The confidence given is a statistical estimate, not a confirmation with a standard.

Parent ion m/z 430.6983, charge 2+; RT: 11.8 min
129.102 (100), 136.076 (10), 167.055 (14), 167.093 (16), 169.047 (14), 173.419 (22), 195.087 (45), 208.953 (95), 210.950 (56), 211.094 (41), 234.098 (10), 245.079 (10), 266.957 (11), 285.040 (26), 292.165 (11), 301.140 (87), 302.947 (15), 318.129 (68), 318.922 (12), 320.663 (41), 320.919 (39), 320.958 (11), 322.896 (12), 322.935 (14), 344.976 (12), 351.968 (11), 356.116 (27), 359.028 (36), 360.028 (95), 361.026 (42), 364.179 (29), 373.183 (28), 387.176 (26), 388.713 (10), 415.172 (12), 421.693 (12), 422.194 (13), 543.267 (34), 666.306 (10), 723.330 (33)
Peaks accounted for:
y3	318.129
y6	666.306
y7	723.330
b2	195.087
b4	415.172
b5	543.267
b6++	320.663
b7++	364.179
b3-H2O	234.098
a2	167.093
a4	387.176
prec-H2O++	421.693
imm. Y	136.076
prec-H2O++ iso1	422.194
Top candidate: HGGYKPSD
Match confidence: 99%
Theoretical neutral mass: 859.3824 Da; Share of listed intensity explained: 30%; Backbone bonds with an ion: 6 of 7; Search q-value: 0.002; Protein: Creatine kinase B-type (CKB, P12277); Species: Homo sapiens; Precursor neutral mass: 859.382 Da; Cleavage: one end was not made by the enzyme

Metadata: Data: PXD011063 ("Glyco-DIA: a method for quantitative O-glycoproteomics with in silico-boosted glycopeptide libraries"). Organism(s): Homo sapiens. Method development for quantitative O-glycoproteomics using data-independent acquisition with a spectral library of core1 O-glycopeptides built from cell lines and human serum. Conditions of this sample: material: serum; depletion: top 12 abundant proteins depleted; extract: Jacalin lectin enrichment (T/Tn glycopeptides), high-pH fractionated. The protease here was trypsin. MS2 spectra: HCD, acquired on Orbitrap Fusion.